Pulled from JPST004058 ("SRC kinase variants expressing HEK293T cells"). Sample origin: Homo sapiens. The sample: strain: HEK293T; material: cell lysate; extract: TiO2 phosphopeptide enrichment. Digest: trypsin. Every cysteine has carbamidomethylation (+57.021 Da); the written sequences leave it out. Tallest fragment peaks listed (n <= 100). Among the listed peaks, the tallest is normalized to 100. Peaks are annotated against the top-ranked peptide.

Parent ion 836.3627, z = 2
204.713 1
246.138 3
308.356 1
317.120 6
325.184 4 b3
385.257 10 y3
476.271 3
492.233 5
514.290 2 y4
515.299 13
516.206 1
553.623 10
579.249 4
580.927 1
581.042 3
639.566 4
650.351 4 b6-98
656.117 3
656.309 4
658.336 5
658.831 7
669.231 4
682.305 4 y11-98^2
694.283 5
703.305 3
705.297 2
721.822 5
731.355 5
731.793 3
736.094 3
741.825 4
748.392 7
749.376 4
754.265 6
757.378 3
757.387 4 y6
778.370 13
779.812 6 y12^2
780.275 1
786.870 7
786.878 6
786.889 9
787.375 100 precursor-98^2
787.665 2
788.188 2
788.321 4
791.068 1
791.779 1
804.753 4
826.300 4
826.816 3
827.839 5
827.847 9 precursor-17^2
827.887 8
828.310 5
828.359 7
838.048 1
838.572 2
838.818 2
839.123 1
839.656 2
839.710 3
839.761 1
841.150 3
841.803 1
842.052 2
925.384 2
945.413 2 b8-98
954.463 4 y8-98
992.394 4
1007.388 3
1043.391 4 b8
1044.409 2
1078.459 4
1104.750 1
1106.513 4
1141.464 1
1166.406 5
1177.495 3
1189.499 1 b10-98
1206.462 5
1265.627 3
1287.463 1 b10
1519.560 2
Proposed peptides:
* LPNS(+79.97)KQS(+79.97)QDEPLR, probability 99%
Formula: C63H108N20O29P2; Monoisotopic mass: 1670.7066 Da; Mass error: +2.5 ppm; Explained intensity: 37%; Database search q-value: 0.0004; Protein: TAR DNA-binding protein 43 (TARDBP, Q13148); Neutral mass: 1670.711 Da; Order not shown by the fragments: P2-N3, S4-S7, P11-R13